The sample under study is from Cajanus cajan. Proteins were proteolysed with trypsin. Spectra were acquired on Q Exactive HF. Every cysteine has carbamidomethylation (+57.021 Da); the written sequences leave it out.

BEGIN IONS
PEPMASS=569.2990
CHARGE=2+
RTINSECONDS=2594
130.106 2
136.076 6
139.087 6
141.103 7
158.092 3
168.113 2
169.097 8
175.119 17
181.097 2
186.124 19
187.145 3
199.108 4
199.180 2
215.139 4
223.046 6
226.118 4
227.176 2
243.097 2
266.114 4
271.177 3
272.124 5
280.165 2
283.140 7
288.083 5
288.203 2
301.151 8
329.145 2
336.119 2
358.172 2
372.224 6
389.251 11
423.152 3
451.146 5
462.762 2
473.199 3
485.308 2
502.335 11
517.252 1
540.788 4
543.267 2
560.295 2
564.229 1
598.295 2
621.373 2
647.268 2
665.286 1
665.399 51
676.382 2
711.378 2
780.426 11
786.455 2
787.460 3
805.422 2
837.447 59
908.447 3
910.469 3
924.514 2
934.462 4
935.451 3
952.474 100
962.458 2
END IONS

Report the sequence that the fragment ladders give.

The precursor at m/z 569.2990, charge 2+, has a neutral mass of 1136.583 Da.

y-ion series, C-terminus onward, starting at 19.018 (water plus a proton):
y1 175.119: +156.101 = R
y2 288.203: +113.084 = L/I
y3 389.251: +101.048 = T
y4 502.335: +113.084 = L/I
y5 665.399: +163.064 = Y
y6 780.426: +115.027 = D
y7 837.447: +57.021 = G
y8 952.474: +115.027 = D
Remainder from the last y ion to MH+: 185.12 = maybe G + K; order not shown

b fragments, read from the N-terminus, starting with one proton (1.007):
b2 186.124: +185.117 = maybe G + K; order not shown
b3 301.151: +115.027 = D
b4 358.172: +57.021 = G
b5 473.199: +115.027 = D

Reading, N- to C-terminus: (185.117 Da)DGDYLTLR (unresolved stretches are given as masses). Mass does not tell L from I, so L stands for either.

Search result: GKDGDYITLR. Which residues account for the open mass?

185.117 = GK (calculated 185.116)
Its calculated mass is 1136.583 Da, and the precursor gives 1136.583.

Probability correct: 0.99
Assignments: 952.474 (y8+), 837.447 (y7+), 665.399 (y5+), 186.124 (b2+), 175.119 (y1+), 502.335 (y4+), 389.251 (y3+), 780.426 (y6+), 301.151 (b3+), 169.097 (b2-NH3+), 283.140 (b3-H2O+), 136.076 (Imm-Y), 372.224 (y3-NH3+), 451.146 (DGDY internal), 288.083 (DGD internal), 540.788 (y9++), 934.462 (y8-H2O+), 215.139 (IT internal), 187.145 (IT-CO internal), 473.199 (b5+), 271.177 (y2-NH3+), 935.451 (y8-NH3+), 158.092 (y1-NH3+), 288.203 (y2+), 168.113 (b2-H2O+), 336.119 (GDY internal), 358.172 (b4+), 560.295 (p-H2O++), 485.308 (y4-NH3+)